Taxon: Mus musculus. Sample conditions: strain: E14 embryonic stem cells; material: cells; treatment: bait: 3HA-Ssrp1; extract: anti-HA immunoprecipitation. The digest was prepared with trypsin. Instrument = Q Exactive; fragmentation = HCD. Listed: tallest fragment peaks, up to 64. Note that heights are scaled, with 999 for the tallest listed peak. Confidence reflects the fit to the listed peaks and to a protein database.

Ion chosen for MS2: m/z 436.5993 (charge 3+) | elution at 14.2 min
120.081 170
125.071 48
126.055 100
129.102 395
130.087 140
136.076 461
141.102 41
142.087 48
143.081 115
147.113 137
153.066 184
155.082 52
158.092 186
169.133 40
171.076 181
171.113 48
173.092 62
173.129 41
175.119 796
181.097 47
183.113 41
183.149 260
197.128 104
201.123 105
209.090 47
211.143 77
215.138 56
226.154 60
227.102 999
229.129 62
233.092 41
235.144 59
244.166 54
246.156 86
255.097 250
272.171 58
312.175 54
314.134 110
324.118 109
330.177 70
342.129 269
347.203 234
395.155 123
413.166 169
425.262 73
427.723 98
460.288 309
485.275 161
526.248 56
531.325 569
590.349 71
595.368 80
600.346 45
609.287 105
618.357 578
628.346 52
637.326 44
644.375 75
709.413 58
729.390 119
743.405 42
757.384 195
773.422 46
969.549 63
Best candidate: KPLPTETLRPR (90%)
Modifications: none | Theoretical neutral mass: 1306.7721 Da | Intensity explained: 14% | Bonds covered: 5 of 10 | Protein: Nibrin (Nbn, Q9R207) | Protein positions: 537-547 | Species: Mus musculus | Measured neutral mass: 1306.776 Da
Peak assignments:
| m/z | ion |
|---|---|
| 158.092 | y1-NH3+ |
| 175.119 | y1+ |
| 226.154 | b2+ |
| 272.171 | y2+ |
| 485.275 | y8++ |
| 590.349 | y10++ |
| 969.549 | y8+ |